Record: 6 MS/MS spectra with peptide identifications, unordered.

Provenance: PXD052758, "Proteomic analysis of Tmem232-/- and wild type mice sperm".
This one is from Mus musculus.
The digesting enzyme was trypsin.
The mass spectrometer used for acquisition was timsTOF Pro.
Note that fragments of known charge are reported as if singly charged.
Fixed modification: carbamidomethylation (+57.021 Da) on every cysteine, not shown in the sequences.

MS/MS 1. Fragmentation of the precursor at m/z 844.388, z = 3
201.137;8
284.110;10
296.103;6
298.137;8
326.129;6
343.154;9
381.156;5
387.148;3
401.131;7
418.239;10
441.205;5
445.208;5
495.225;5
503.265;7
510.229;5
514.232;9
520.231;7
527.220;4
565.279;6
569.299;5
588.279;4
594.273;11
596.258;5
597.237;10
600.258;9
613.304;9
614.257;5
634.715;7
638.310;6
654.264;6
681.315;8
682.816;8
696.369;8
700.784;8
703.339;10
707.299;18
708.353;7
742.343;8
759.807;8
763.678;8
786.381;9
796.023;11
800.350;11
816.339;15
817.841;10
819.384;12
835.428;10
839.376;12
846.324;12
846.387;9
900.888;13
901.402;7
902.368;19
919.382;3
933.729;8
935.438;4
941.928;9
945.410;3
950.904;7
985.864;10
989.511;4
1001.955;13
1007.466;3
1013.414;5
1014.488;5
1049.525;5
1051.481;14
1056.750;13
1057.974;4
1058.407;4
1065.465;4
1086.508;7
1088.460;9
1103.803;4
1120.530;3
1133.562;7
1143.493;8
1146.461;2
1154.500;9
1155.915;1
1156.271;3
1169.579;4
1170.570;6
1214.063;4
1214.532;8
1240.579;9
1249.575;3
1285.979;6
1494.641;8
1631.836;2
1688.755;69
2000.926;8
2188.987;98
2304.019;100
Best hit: NLDSTTVAVHGEEIYCKSCYGK (0.90)
Peak annotations:
326.129  b3-NH3+
343.154  b3+
527.220  y4+
565.279  int IYCK
596.258  y5-H2O+
597.237  y5-NH3+
614.257  y5+
742.343  y6+
900.888  y15++
902.368  y7+
941.928  y16-NH3++
1051.481  y18++
1065.465  y8+
1086.508  y19-NH3++
1143.493  y20-H2O++
2000.926  y17+
2188.987  y19+
2304.019  y20+

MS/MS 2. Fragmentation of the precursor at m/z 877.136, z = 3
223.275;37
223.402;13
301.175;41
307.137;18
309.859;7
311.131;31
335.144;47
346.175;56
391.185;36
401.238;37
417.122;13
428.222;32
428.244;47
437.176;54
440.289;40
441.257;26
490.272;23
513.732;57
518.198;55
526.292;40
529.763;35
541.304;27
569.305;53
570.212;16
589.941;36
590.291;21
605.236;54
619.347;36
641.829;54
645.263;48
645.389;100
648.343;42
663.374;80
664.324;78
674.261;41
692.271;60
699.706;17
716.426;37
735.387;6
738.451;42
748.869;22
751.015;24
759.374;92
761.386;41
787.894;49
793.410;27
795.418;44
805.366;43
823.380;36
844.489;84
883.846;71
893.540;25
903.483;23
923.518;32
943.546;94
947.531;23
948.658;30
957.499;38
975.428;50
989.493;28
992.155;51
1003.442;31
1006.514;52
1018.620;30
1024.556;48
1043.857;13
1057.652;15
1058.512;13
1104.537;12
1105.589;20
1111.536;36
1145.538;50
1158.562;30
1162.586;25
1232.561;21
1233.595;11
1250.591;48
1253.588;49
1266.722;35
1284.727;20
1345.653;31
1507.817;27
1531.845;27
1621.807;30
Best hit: AVAWLHDHAGSSIPMLVQAANSLLK (0.90)
Peak annotations:
428.222  b4+
529.763  b10++
541.304  b5+
569.305  int PMLVQ
645.389  y6+
664.324  b13-H2O++
716.426  y7+
793.410  b7+
844.489  y8+
943.546  y9+
957.499  b18++
1058.512  b10+
1145.538  b11+
1232.561  b12+
1266.722  y12-H2O+
1284.727  y12+
1345.653  b13+

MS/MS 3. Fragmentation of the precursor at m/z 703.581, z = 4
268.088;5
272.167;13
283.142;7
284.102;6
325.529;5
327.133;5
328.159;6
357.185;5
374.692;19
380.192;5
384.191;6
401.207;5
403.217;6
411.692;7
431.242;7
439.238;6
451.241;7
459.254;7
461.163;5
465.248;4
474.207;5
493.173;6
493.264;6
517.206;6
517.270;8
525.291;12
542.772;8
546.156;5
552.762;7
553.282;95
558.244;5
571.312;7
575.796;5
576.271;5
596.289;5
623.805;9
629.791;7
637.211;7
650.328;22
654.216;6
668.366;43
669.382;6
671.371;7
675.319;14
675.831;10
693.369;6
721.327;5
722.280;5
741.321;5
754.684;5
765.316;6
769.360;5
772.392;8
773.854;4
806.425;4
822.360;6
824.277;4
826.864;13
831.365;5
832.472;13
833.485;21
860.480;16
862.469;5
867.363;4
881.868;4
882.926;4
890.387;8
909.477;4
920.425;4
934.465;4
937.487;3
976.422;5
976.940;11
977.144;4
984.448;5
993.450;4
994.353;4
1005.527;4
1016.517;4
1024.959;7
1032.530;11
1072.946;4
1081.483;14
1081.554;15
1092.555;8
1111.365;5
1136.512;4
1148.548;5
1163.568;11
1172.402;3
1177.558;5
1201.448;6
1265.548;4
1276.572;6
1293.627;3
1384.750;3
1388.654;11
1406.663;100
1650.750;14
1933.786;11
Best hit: RPGGAGGPPIGDEDEGGEASAEHPAVEPR (0.99)
Peak annotations:
272.167  y2+
384.191  y3-NH3+
401.207  y3+
403.217  y7++
439.238  b5+
459.254  b11++
553.282  b7+
571.312  y5+
629.791  b14-H2O++
650.328  b8+
668.366  y6+
675.319  y13++
721.327  y21+++
832.472  a10+
860.480  b10+
881.868  y17-NH3++
890.387  y17++
934.465  y8+
976.422  y19++
1005.527  y9+
1032.530  b12+
1072.946  y21-NH3++
1081.483  y21++
1092.555  y10+
1163.568  y11+
1276.572  b14+
1388.654  y14-H2O+
1406.663  y14+
1650.750  y16+
1933.786  y19-H2O+

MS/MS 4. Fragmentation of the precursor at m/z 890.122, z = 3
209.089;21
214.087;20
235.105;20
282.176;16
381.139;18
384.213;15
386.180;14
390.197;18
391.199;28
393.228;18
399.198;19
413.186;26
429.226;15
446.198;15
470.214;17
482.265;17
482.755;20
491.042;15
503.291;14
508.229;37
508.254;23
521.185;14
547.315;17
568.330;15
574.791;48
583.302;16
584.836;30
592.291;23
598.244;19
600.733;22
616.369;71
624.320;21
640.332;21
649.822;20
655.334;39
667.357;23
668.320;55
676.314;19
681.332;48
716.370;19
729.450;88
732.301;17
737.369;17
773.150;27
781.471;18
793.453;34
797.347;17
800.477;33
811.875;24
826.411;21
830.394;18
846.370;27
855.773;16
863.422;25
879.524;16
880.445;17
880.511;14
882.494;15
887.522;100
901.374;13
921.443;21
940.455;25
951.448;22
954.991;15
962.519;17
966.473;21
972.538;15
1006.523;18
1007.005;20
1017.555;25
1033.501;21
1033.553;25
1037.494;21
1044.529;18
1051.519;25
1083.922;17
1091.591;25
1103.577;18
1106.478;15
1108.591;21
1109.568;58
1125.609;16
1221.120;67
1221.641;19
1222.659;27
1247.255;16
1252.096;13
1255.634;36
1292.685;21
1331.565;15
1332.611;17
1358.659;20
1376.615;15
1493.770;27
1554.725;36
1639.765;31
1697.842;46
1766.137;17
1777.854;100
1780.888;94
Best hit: EVPAEVHFPIAADFEESAILINEK (0.90)
Peak annotations:
390.197  y3+
503.291  y4+
616.369  y5+
729.450  y6+
800.477  y7+
880.445  y16++
887.522  y8+
1292.685  y11+
1358.659  b13-H2O+

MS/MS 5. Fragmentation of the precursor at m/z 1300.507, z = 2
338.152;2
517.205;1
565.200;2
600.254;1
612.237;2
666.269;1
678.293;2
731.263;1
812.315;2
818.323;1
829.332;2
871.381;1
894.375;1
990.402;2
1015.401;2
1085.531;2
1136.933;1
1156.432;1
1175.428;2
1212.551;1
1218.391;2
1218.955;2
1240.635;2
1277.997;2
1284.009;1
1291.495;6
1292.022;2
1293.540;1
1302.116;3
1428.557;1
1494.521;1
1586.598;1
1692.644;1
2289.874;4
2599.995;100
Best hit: YFSSNTEGQCGTCTNSQIDDCR (0.90)
Peak annotations:
565.200  y4+
678.293  y5+
812.315  b7-NH3+
829.332  b7+
990.402  y8-NH3+
1136.933  y20-NH3++
1156.432  b10-H2O+
1218.955  y21++
1291.495  p-H2O++
1586.598  y13+
2289.874  y20+
2599.995  p+

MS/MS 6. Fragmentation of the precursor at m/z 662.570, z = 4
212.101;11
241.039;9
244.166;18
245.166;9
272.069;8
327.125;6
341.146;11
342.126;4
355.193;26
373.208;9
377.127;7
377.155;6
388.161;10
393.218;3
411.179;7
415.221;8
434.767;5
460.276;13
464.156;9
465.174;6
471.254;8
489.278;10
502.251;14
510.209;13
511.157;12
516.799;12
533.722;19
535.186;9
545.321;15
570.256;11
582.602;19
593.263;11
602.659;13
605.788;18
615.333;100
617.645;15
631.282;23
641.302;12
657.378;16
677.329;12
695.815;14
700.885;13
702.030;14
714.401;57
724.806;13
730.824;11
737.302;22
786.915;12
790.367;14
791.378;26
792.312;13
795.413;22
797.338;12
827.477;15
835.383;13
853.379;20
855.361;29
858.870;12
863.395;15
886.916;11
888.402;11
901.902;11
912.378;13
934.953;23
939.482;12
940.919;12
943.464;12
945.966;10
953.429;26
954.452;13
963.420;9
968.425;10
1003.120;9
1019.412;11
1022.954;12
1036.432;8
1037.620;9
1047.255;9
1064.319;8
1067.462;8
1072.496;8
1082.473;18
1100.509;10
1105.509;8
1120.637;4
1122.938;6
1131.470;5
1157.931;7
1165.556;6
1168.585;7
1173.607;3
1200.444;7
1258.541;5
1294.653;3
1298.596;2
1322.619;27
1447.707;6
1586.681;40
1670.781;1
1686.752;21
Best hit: IFDREEYEKECSFSLVLEEPK (0.99)
Peak annotations:
244.166  y2+
355.193  y3-H2O+
373.208  y3+
502.251  y4+
605.788  b9++
615.333  y5+
714.401  y6+
790.367  b6+
827.477  y7+
858.870  b13-NH3++
901.902  b14-H2O++
953.429  b7+
1082.473  b8+
1586.681  b12+